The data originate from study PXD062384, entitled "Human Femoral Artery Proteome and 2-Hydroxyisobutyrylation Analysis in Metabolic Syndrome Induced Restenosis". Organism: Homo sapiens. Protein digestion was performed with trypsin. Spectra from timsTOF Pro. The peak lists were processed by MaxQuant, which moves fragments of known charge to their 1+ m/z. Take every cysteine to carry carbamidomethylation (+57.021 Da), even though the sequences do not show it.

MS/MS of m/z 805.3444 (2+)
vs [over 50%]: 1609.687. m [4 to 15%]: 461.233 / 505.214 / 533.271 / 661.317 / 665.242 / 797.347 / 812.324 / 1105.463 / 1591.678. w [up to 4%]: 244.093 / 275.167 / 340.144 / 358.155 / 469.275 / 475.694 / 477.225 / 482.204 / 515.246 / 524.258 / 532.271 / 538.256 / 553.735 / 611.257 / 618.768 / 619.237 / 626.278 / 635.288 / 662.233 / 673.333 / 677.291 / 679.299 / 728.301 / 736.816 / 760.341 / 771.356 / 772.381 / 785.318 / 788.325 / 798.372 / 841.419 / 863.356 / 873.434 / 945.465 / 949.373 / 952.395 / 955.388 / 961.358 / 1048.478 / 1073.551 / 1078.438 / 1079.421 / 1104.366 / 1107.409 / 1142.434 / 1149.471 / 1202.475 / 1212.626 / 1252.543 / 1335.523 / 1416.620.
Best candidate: HGYFCFHEAADQK
Assignment confidence: almost certain, 99%
Modified residues: only the fixed ones
Formula: C72H96N20O21S
Calculated mass: 1608.6780 Da
Precursor error: -2.3 ppm
Share of listed intensity explained: 65%
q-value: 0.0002
Source protein: Protein Niban 1 (NIBAN1, Q9BZQ8)
Residues: 173-185
Organism: Homo sapiens
Precursor neutral mass: 1608.674 Da
Order not fixed by the main ion series: G2-Y3, A10-D11, Q12-K13
Fragment annotation:
ion	m/z
precursor	1609.69
b6	812.32
b4	505.21
y9	1105.46
y6	661.32
b5	665.24
y4	461.23
y12^2	736.82
b11	1335.52
y5-17	515.25
b9	1149.47
b3-18	340.14
b7	949.37
a4	477.23
y7	798.37
y5	532.27
b8	1078.44
y12-17^2	728.30
y10	1252.54
b3	358.16
y2	275.17
b10-18	1202.48